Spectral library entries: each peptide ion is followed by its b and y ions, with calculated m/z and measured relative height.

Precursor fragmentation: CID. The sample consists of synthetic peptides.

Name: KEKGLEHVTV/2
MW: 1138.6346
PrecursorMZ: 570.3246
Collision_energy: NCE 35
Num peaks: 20
219.134 16 y2
258.145 4 b2
318.202 2 y3
343.198 24 b6(2+)
386.240 6 b3
411.727 9 b7(2+)
441.756 6 y8(2+)
443.261 3 b4
455.261 10 y4
461.261 96 b8(2+)
506.277 6 y9(2+)
511.785 100 b9(2+)
556.345 9 b5
584.304 4 y5
685.388 13 b6
754.409 10 y7
822.447 15 b7
882.504 13 y8
921.515 33 b8
1011.547 10 y9

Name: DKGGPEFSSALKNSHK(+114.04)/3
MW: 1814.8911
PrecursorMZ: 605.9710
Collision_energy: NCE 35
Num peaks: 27
244.129 4 b2
261.156 7 y1
364.196 1 y5(2+)
398.215 2 y2
420.738 1 y6(2+)
456.257 2 y7(2+)
485.247 5 y3
488.722 1 b10(2+)
499.773 2 y8(2+)
543.289 3 y9(2+)
545.264 1 b11(2+)
584.267 6 b6
599.290 16 y4
616.823 4 y10(2+)
666.333 3 b13(2+)
681.344 1 y11(2+)
709.849 1 b14(2+)
727.385 4 y5
729.870 13 y12(2+)
731.336 4 b7
758.381 9 y13(2+)
778.379 21 b15(2+)
786.892 100 y14(2+)
818.368 1 b8
840.469 2 y6
976.437 2 b10
1089.521 2 b11

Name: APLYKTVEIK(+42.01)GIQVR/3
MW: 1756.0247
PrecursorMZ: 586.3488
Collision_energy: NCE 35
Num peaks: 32
169.097 2 b2
274.187 3 y2
282.181 6 b3
286.679 2 y5(2+)
371.732 14 y6(2+)
387.231 1 b7(2+)
402.246 18 y3
428.274 23 y7(2+)
445.245 5 b4
451.753 3 b8(2+)
492.795 4 y8(2+)
508.295 11 b9(2+)
515.330 14 y4
542.330 3 y9(2+)
572.352 100 y5
573.340 17 b5
593.348 5 b10(2+)
621.858 8 b11(2+)
656.901 12 y11(2+)
674.387 2 b6
678.400 6 b12(2+)
738.433 42 y12(2+)
742.457 34 y6
773.456 6 b7
791.964 4 b14(2+)
794.975 70 y13(2+)
843.501 7 y14(2+)
855.541 9 y7
902.498 17 b8
984.584 3 y8
1015.582 7 b9
1242.709 1 b11

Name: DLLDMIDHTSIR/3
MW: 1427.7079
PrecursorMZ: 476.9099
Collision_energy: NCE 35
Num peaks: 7
229.118 9 b2
342.202 3 b3
364.688 1 y6(2+)
421.230 2 y7(2+)
486.750 2 y8(2+)
544.264 34 y9(2+)
600.806 100 y10(2+)

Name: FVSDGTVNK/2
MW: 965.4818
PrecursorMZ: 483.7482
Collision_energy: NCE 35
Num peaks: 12
247.144 51 b2
261.156 3 y2
334.176 4 b3
360.224 3 y3
449.203 5 b4
461.272 2 y4
518.293 9 y5
633.320 8 y6
706.341 1 b7
720.352 100 y7
819.421 3 y8
820.384 3 b8

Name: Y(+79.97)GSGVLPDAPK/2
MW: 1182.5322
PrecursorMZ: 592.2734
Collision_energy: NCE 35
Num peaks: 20
244.166 10 y2
301.058 7 b2
315.203 5 y3
370.221 2 y7(2+)
388.090 8 b3
398.732 1 y8(2+)
430.230 3 y4
442.248 3 y9(2+)
445.112 3 b4
527.282 100 y5
544.180 53 b5
640.366 96 y6
657.264 53 b6
739.435 6 y7
754.317 1 b7
796.456 12 y8
869.344 5 b8
883.488 5 y9
940.510 14 y10
1037.434 1 b10

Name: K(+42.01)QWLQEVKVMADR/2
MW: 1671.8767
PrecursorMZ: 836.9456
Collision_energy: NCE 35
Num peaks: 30
290.146 4 y2
299.171 31 b2
361.183 12 y3
409.731 3 y7(2+)
428.222 6 b6(2+)
474.253 2 y8(2+)
485.251 47 b3
492.223 62 y4
538.282 4 y9(2+)
591.292 58 y5
594.824 2 y10(2+)
598.335 18 b4
687.864 79 y11(2+)
692.376 3 b11(2+)
719.387 68 y6
726.393 8 b5
751.893 19 y12(2+)
818.455 81 y7
855.436 10 b6
947.498 64 y8
954.504 27 b7
1075.556 100 y9
1082.599 7 b8
1181.668 45 b9
1188.641 75 y10
1312.708 15 b10
1374.720 85 y11
1383.745 7 b11
1498.772 37 b12
1502.778 1 y12

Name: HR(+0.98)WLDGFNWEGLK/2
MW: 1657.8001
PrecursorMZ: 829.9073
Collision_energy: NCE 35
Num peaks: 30
260.197 1 y2
295.151 9 b2
317.218 8 y3
446.261 7 y4
447.229 1 y7(2+)
457.219 2 b7(2+)
481.231 4 b3
594.315 6 b4
607.281 2 b9(2+)
632.340 4 y5
671.802 2 b10(2+)
682.835 2 y11(2+)
700.313 1 b11(2+)
709.342 20 b5
746.383 9 y6
756.855 1 b12(2+)
761.378 11 y12(2+)
766.363 1 b6
893.452 3 y7
913.432 3 b7
950.473 50 y8
1027.474 1 b8
1065.500 24 y9
1178.584 30 y10
1213.554 3 b9
1342.596 6 b10
1364.663 100 y11
1399.618 1 b11
1512.702 3 b12
1521.749 2 y12

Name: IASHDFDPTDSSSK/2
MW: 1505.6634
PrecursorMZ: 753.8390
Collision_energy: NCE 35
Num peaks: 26
234.145 1 y2
321.177 2 y3
408.209 18 y4
409.219 8 b4
523.236 4 y5
524.246 17 b5
549.733 1 y10(2+)
593.754 2 b11(2+)
618.262 41 y11(2+)
624.284 2 y6
661.778 64 y12(2+)
671.315 12 b6
680.786 1 b13(2+)
697.297 13 y13(2+)
721.336 100 y7
786.342 67 b7
836.363 18 y8
983.432 30 y9
984.442 14 b9
1098.459 37 y10
1099.469 36 b10
1186.501 2 b11
1235.517 4 y11
1273.533 2 b12
1322.550 4 y12
1360.565 2 b13

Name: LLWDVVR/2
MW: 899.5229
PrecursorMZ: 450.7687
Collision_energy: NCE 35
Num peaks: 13
175.119 1 y1
227.175 29 b2
274.187 2 y2
337.685 8 y5(2+)
373.256 2 y3
394.227 1 y6(2+)
413.255 4 b3
488.283 10 y4
528.282 2 b4
627.350 2 b5
674.362 100 y5
726.419 2 b6
787.446 3 y6

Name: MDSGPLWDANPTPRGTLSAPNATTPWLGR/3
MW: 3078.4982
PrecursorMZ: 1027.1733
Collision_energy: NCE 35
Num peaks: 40
556.796 13 y10(2+)
601.265 3 b6
628.357 14 y5
729.404 6 y6
769.856 3 b14(2+)
771.407 1 y15(2+)
787.344 9 b7
830.452 8 y7
849.458 2 y16(2+)
897.984 45 y17(2+)
901.489 5 y8
902.371 10 b8
905.433 6 b17(2+)
948.949 8 b18(2+)
973.408 5 b9
984.468 28 b19(2+)
997.034 100 y19(2+)
1015.532 5 y9
1054.056 32 y20(2+)
1087.451 11 b10
1089.574 42 y21(2+)
1112.585 52 y10
1125.534 4 b22(2+)
1147.088 92 y22(2+)
1176.058 2 b23(2+)
1183.622 6 y11
1184.504 5 b11
1226.582 4 b24(2+)
1240.127 51 y23(2+)
1270.654 9 y12
1285.552 4 b12
1296.670 4 y24(2+)
1345.196 15 y25(2+)
1373.707 4 y26(2+)
1383.738 2 y13
1417.223 4 y27(2+)
1424.690 2 b27(2+)
1474.736 2 y28(2+)
1541.807 1 y15
1967.928 4 b19